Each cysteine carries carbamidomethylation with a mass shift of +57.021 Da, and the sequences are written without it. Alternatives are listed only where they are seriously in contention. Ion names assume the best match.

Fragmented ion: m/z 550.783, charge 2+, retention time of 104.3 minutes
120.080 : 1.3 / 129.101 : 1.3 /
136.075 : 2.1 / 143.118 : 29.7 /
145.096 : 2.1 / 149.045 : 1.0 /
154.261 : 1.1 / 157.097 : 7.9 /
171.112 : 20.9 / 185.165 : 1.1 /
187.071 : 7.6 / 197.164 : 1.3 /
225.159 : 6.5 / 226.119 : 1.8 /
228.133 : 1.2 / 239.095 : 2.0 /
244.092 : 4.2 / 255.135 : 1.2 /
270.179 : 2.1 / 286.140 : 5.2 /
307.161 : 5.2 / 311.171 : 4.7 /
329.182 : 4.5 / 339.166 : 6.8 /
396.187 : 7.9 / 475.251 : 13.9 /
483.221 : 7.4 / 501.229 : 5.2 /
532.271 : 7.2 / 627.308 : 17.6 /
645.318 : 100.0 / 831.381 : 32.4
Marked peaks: 475.251: y5, 532.271: y6, 645.318: y7, 831.381: y9, 171.112: b2, 270.179: b3, 129.101: y1-H2O, 627.308: y7-H2O, 143.118: a2, 157.097: int VG, 187.071: int GE, 286.140: int VGE
Peptide candidates:
1. GLVGEP(ox)GP(ox)AGSK	40%
2. something unlisted	60%
Observed mass: 1099.551 Da

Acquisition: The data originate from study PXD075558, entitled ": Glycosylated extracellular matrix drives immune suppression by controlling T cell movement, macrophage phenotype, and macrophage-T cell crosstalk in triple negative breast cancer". The specimen is from Homo sapiens. Protein digestion was performed with trypsin. The instrument used was Q Exactive.